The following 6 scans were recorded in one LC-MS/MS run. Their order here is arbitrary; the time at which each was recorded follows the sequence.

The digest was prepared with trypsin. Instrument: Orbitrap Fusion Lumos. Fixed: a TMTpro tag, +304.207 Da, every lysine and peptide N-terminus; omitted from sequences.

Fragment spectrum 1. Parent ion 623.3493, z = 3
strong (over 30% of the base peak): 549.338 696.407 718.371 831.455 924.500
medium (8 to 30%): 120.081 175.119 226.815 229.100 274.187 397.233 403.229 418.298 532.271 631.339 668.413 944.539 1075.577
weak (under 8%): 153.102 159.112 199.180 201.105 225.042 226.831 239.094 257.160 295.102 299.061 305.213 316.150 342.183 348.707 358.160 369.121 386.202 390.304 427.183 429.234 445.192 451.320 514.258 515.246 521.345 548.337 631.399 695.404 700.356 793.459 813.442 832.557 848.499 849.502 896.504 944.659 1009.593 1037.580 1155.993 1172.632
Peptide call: IMFPMIISVEEVR
Assignment confidence: 0.99
Explained peaks: 696.407 (b3), 718.371 (y6), 549.338 (b2), 831.455 (y7), 924.500 (b5), 418.298 (b1), 944.539 (y8), 631.339 (y5), 274.187 (y2), 120.081 (imm(F)), 532.271 (y4), 668.413 (a3), 229.100 (internal PM), 175.119 (y1), 403.229 (y3), 1075.577 (y9), 896.504 (a5), 201.105 (internal PM-CO), 390.304 (a1), 1037.580 (b6), 1172.632 (y10), 257.160 (y2-NH3), 793.459 (b4), 342.183 (internal PMI), 305.213 (whole tag), 445.192 (internal SVEE), 358.160 (internal VEE), 1009.593 (a6), 521.345 (a2), 316.150 (internal SVE), 813.442 (y7-H2O), 386.202 (y3-NH3), 514.258 (y4-H2O), 700.356 (y6-H2O), 515.246 (y4-NH3), 429.234 (internal ISVE)
RT: 93.5 min

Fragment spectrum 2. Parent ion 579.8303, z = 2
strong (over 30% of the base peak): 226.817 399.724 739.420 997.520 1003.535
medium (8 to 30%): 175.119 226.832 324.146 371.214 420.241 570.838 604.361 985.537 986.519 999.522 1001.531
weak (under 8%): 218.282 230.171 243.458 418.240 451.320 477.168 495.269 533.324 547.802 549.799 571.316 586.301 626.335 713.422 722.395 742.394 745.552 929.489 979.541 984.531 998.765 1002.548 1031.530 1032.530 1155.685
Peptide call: DIAHGVSR
Assignment confidence: 0.98
Explained peaks: 739.420 (y7), 399.724 (b5 2+), 420.241 (b1), 604.361 (b3), 175.119 (y1), 371.214 (b4 2+), 533.324 (b2), 571.316 (precursor-NH3 2+), 418.240 (y4), 626.335 (y6), 722.395 (y7-NH3)
RT: 32.4 min

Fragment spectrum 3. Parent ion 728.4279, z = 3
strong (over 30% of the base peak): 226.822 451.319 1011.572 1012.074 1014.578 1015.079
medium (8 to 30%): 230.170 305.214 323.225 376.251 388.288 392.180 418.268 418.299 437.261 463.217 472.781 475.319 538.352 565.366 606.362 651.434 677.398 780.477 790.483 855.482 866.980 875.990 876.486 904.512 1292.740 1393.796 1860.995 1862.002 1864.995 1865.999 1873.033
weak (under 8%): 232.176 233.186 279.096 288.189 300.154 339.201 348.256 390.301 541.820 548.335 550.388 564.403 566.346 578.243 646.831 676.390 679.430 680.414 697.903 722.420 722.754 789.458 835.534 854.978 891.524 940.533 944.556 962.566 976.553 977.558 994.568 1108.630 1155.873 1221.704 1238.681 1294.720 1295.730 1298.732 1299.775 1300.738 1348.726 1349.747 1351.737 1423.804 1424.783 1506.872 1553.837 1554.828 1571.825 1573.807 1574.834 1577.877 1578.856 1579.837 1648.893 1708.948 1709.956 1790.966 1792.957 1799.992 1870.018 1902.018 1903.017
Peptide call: AVMALTALASDRIDK
Assignment confidence: 0.99
Explained peaks: 451.319 (y1), 376.251 (b1), 475.319 (b2), 677.398 (b4), 305.214 (whole tag), 866.980 (b14 2+), 606.362 (b3), 418.268 (y4 2+), 904.512 (y14 2+), 855.482 (y13 2+ M+1), 1393.796 (y10), 790.483 (b5), 1292.740 (y9), 1108.630 (y7), 566.346 (y2), 722.754 (precursor-NH3 3+), 835.534 (y4), 679.430 (y3), 1709.956 (y13 M+1), 854.978 (y13 2+), 1506.872 (y11), 1221.704 (y8), 348.256 (a1), 789.458 (y12 2+), 962.566 (b7), 944.556 (b7-H2O), 722.420 (precursor-H2O 3+), 891.524 (b6), 1708.948 (y13), 1790.966 (y14-NH3), 1348.726 (b11), 548.335 (y2-H2O)
RT: 84.2 min

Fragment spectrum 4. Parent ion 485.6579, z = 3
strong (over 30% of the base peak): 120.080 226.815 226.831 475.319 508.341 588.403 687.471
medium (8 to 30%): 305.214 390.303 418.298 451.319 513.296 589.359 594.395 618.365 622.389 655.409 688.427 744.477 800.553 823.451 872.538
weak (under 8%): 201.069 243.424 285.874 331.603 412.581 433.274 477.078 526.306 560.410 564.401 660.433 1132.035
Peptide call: IGLVLFGK
Assignment confidence: 0.99
Explained peaks: 120.080 (imm(F)), 588.403 (b3), 475.319 (b2), 508.341 (y2), 687.471 (b4), 451.319 (y1), 418.298 (b1), 655.409 (y3), 305.214 (whole tag), 390.303 (a1), 800.553 (b5), 560.410 (a3)
RT: 89.3 min

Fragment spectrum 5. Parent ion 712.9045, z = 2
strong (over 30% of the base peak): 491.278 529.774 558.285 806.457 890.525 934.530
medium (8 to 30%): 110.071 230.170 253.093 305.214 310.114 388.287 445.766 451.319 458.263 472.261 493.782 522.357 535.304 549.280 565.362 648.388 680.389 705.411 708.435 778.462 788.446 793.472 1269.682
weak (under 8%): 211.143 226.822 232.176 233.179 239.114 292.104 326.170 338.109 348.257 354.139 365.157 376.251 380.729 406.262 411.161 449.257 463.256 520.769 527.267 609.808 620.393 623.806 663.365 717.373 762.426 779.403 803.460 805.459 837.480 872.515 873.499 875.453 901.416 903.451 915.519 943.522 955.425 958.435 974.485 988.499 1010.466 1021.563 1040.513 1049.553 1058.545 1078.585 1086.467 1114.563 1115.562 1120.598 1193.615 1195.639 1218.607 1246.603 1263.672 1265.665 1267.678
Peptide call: ADPEWAK
Assignment confidence: 0.99
Explained peaks: 491.278 (b2), 934.530 (y5), 451.319 (y1), 305.214 (whole tag), 708.435 (y3), 522.357 (y2), 717.373 (b4), 376.251 (b1), 903.451 (b5), 1049.553 (y6), 974.485 (b6), 875.453 (a5), 348.257 (a1), 837.480 (y4)
RT: 54.7 min

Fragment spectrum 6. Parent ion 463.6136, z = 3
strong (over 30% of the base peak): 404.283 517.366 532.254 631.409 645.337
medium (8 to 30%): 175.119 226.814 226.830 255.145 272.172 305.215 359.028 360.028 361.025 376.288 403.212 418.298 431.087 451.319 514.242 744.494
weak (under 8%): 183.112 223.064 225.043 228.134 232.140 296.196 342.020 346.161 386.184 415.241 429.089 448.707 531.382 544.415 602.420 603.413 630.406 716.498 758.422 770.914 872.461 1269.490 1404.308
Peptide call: VLNLLEMPR
Assignment confidence: 0.99
Explained peaks: 631.409 (b3), 532.254 (y4), 404.283 (b1), 517.366 (b2), 645.337 (y5), 403.212 (y3), 255.145 (y2-NH3), 744.494 (b4), 376.288 (a1), 272.172 (y2), 514.242 (y4-H2O), 175.119 (y1), 305.215 (whole tag), 603.413 (a3), 716.498 (a4), 758.422 (y6), 386.184 (y3-NH3), 228.134 (internal LN), 872.461 (y7)
RT: 87.0 min